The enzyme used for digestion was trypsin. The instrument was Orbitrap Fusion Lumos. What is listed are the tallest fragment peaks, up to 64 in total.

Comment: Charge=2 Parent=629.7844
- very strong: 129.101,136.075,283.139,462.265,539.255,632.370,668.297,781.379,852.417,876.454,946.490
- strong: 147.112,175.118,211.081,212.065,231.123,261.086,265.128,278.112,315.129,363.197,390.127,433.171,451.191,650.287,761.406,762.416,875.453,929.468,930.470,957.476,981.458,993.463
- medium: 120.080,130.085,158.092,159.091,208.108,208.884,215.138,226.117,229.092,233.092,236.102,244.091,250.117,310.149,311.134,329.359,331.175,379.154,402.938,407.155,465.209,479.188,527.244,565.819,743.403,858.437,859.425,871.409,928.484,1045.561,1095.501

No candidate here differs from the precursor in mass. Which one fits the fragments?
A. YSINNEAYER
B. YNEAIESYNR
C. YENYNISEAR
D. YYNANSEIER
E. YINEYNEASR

The answer is YNEAIESYNR, option B. The counts of b and y ions that match are 2 for A, 9 for B, 4 for C, 2 for D and 2 for E.

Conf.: very high, 99%
Peaks accounted for:
y1: 175.118
y4: 539.255
y5: 668.297
y6: 781.379
y7: 852.417
y8: 981.458
y9: 1095.501
b2: 278.112
b3: 407.155
y1-NH3: 158.092
y5-H2O: 650.287
b2-NH3: 261.086
b3-NH3: 390.127
a2: 250.117
int. NEA: 315.129
Imm-Y: 136.075